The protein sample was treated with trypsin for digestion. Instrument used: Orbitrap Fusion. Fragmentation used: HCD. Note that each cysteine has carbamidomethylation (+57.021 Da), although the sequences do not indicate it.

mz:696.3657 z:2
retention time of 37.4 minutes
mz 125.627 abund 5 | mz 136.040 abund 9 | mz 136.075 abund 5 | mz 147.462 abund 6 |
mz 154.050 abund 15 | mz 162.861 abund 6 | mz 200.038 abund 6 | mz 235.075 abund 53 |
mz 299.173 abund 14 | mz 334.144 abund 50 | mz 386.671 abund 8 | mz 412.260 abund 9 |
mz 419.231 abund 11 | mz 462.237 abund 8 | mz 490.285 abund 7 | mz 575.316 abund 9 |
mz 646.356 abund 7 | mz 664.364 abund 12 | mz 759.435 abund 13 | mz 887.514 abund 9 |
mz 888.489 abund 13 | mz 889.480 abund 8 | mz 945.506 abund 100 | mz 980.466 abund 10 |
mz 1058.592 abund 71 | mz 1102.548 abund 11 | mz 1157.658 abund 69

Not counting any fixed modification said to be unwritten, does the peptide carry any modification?
Yes, modified as follows: oxidation on M2.

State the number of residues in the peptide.
12 residues in total.

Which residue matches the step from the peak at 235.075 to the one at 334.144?
Between the peaks lies a gap of 99.069, matching valine (V), for which the residue mass is 99.068.

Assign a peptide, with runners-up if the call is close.
SM(ox)VIGELALWEK [99%]

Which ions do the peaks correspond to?
235.08: b2, 334.14: b3, 462.24: y3, 575.32: y4, 646.36: y5, 664.36: parent-CH4SO++, 759.44: y6, 888.49: y7, 945.51: y8, 1058.59: y9, 1157.66: y10

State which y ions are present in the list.
y3, y4, y5, y6, y7, y8, y9 and y10.

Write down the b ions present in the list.
b2 and b3.

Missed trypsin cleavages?
No site was missed.